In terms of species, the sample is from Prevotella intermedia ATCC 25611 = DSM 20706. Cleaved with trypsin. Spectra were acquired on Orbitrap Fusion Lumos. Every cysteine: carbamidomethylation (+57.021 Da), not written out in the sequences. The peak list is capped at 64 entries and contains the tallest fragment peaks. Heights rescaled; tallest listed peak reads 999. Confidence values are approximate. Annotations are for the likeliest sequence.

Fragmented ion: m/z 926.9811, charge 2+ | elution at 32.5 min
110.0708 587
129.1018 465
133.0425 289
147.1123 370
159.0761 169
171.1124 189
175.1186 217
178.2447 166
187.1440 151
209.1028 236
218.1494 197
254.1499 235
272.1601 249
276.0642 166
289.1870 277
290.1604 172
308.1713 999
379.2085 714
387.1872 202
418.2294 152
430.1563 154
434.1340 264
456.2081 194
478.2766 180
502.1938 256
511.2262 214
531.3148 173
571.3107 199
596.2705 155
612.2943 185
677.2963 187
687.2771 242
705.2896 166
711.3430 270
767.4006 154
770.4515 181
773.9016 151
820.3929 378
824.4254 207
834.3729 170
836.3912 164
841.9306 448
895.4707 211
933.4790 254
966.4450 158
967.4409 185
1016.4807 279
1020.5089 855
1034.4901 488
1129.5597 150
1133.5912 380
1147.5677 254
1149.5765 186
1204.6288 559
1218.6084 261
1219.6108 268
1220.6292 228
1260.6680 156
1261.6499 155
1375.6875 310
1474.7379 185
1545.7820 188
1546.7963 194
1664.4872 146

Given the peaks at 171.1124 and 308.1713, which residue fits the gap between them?
Gap 137.0589: histidine (H), residue mass 137.0589.

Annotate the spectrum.
b3 308.1713
b4 379.2085
Imm-H 110.0708
y1-H2O 129.1018
y15^2 841.9306
y1 147.1123
y12 1375.6875
Imm-C(cam) 133.0425
y3 289.1870
y3-NH3 272.1601
y2 218.1494
y14 isotope 1546.7963
b2 171.1124
y14 1545.7820
b11^2 612.2943
b9 isotope 967.4409
b5 478.2766
y5 531.3148
b3-H2O 290.1604
b9 966.4450
y11 1260.6680
y4 418.2294

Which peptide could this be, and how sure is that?
AVHAVDNCVKEVIEAAK, probability 99%

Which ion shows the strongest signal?
m/z 308.1713 is assigned as b3, that is, the first 3 residues (AVH), charge 1+.

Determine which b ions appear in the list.
b2, b3, b4, b5, b9 and b11.